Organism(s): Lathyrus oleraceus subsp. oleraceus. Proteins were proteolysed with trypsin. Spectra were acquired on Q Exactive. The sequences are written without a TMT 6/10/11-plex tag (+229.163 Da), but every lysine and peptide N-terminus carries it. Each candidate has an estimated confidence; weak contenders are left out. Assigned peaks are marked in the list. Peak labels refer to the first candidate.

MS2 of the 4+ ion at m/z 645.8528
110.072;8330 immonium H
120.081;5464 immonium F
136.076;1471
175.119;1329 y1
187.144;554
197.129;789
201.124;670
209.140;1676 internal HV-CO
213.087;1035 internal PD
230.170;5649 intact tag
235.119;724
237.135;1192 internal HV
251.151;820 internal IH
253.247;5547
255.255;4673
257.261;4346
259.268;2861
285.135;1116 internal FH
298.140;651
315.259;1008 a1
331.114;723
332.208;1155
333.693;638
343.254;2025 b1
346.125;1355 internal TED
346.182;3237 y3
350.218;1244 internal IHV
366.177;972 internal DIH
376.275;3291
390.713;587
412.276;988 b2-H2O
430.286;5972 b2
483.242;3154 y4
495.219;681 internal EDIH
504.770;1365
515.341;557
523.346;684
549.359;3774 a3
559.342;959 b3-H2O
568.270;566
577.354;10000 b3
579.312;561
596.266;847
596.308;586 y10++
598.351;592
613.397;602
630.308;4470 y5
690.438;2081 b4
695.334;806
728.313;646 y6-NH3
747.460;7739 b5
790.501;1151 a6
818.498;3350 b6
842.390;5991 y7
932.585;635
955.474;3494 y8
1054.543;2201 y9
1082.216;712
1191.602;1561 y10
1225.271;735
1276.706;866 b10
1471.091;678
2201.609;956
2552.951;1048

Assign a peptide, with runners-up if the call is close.
LSFLGALTEDIHVLPDFHGNR - 99%